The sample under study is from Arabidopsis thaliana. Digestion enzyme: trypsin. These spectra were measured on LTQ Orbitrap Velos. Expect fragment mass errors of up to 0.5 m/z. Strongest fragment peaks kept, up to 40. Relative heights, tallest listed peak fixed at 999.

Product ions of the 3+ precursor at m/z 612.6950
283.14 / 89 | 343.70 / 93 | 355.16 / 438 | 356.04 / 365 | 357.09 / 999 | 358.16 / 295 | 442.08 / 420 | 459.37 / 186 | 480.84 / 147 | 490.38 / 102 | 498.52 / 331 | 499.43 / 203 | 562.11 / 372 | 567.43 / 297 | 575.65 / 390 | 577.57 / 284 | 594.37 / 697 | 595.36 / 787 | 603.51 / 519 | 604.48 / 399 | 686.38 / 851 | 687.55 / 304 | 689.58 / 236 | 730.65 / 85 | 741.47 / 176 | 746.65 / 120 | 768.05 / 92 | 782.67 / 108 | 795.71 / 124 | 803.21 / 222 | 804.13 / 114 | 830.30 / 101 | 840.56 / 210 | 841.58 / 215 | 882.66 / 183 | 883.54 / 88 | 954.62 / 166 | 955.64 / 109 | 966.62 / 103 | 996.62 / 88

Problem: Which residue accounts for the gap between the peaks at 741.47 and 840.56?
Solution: Between the peaks lies a gap of 99.09, matching valine (V), for which the residue mass is 99.07.

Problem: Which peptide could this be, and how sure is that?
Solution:
#1 KIASDLLVNPVQVNIGR (prob. 99%)

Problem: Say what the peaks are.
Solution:
| m/z | ion |
|---|---|
| 343.70 | y6++ |
| 442.08 | y8++ |
| 459.37 | y4+ |
| 575.65 | b11++ |
| 686.38 | y6+ |
| 687.55 | y6+ isotope |
| 689.58 | b13++ |
| 741.47 | b7+ |
| 746.65 | b14++ |
| 803.21 | b15++ |
| 840.56 | b8+ |
| 882.66 | y8+ |
| 883.54 | y8+ isotope |
| 954.62 | b9+ |
| 955.64 | b9+ isotope |
| 996.62 | y9+ |